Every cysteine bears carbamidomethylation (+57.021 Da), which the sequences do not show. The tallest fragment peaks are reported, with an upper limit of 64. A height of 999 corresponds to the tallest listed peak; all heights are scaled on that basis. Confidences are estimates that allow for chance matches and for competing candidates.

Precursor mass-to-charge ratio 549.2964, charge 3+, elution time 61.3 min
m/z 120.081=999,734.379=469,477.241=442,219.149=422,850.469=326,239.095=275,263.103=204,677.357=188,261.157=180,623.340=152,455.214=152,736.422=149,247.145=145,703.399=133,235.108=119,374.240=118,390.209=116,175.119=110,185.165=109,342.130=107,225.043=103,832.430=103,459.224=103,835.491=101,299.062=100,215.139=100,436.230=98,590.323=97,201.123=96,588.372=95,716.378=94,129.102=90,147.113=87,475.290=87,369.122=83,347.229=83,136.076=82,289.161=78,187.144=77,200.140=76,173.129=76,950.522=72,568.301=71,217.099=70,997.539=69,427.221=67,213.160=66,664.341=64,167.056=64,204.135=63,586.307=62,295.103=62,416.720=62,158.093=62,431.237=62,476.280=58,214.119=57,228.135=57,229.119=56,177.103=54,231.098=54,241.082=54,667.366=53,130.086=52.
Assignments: 158.09 y1-NH3, 175.12 y1, 231.10 a2, 241.08 b2-H2O, 289.16 y3, 342.13 b3-H2O, 390.21 y4, 455.21 b4-H2O, 477.24 y5, 568.30 b5-H2O, 586.31 b5, 590.32 y6, 667.37 b6-H2O, 677.36 y7, 734.38 y8
Possible sequences: {"EETLLVNIGSLSTGGR": "99%"}
Formula: C69H120N20O26
Mass error: -0.5 ppm
Matched intensity: 26%
Cleavages seen: 8 of 15
Precursor neutral mass: 1644.867 Da
Order taken from the database: E1-L5, V6-I8
Looks chimeric with: VFFDITIGGK (2+, m/z 548.81): 147.11 y1, 204.14 y2, 247.15 b2, 261.16 y3, 374.24 y4, 475.29 y5, 588.37 y6, 703.40 y7, 850.47 y8, 997.54 y9

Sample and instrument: Proteolysis was carried out with trypsin. Frag. method: HCD.